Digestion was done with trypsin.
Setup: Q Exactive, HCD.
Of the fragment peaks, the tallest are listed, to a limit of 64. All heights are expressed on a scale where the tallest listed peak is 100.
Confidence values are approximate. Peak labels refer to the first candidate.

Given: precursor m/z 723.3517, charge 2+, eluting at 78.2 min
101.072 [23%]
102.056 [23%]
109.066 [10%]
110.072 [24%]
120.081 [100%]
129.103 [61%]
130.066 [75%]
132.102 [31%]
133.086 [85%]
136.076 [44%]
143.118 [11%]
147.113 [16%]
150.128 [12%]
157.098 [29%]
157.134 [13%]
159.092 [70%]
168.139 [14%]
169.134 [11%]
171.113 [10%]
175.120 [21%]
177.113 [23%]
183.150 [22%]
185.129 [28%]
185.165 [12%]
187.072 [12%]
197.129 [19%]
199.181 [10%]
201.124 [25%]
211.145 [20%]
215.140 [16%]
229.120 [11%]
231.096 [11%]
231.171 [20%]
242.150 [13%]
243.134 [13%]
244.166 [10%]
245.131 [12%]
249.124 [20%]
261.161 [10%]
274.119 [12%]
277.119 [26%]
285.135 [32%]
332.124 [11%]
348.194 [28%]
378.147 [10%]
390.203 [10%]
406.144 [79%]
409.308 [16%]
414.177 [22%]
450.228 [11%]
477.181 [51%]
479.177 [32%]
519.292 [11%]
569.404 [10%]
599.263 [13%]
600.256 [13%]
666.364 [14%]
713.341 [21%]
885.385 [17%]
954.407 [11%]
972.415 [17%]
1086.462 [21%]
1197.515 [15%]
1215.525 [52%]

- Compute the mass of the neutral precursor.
  1444.689 Da, the result of (m/z minus 1.00728) times 2.

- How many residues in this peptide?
  The peptide is 12 residues long.

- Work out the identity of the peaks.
  y1 +L 132.102, y2 +V 231.171, b2 +FH 285.135, b3 +E 414.177, b4 +W 600.256, b5 +L 713.341, b7 +GD 885.385, b8 +S 972.415, b10 +WG 1215.525, b8-H2O 954.407, b10-H2O 1197.515, b10-H2O(2+) 599.263, imm E 102.056, imm H 110.072, imm F 120.081, imm W 159.092

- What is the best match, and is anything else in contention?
  FHEWLGDSWGVL
Est. probability: 99%

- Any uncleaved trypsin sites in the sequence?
  None.

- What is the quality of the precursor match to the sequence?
  Calculated m/z: 723.3461; error: +7.8 ppm.

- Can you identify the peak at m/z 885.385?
  The ion at m/z 885.385 is b7, corresponding to the first 7 residues (FHEWLGD), charge 1+.